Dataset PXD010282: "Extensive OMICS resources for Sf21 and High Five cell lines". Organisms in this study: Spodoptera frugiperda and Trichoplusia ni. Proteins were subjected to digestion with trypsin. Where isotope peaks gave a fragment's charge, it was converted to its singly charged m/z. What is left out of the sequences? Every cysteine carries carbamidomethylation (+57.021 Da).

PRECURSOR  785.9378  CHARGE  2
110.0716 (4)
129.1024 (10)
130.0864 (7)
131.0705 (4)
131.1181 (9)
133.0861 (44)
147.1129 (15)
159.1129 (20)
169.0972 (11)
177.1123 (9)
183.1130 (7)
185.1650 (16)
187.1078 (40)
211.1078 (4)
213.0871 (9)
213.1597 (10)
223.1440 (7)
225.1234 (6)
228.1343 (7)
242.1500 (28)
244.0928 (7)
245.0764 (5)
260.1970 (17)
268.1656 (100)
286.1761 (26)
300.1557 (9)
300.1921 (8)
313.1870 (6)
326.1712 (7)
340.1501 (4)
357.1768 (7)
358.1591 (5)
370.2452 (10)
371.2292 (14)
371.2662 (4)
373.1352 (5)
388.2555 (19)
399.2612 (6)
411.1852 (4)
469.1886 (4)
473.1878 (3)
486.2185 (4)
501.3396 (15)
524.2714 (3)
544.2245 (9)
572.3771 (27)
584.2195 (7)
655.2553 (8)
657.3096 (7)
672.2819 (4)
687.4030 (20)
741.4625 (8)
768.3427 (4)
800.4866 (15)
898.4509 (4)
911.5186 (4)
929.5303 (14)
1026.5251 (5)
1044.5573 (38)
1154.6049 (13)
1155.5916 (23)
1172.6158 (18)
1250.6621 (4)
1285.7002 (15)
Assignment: VSVLQDELDALQLK 99%
Molecular formula: C69H119N17O24 | Theoretical neutral mass: 1569.8614 Da | Precursor error: -0.2 ppm | Observed mass: 1569.861 Da | Stretches of unproven order: V1-S2
What each peak is: 147.11 (y1), 260.20 (y2), 388.26 (y3), 501.34 (y4), 572.38 (y5), 687.40 (y6), 800.49 (y7), 929.53 (y8), 1044.56 (y9), 1172.62 (y10), 1285.70 (y11), 187.11 (b2), 286.18 (b3), 399.26 (b4), 129.10 (y1-H2O), 130.09 (y1-NH3), 370.25 (y3-H2O), 371.23 (y3-NH3), 911.52 (y8-H2O), 1154.60 (y10-H2O), 1155.59 (y10-NH3), 169.10 (b2-H2O), 268.17 (b3-H2O), 159.11 (a2), 371.27 (a4), 185.17 (int. VL-CO), 213.16 (int. VL), 242.15 (int. LQ), 244.09 (int. QD), 245.08 (int. DE), 300.16 (int. LDA), 300.19 (int. SVL), 313.19 (int. ALQ), 340.15 (int. DEL-H2O), 357.18 (int. LQD), 358.16 (int. DEL), 373.14 (int. QDE), 473.19 (int. DELD), 486.22 (int. LQDE)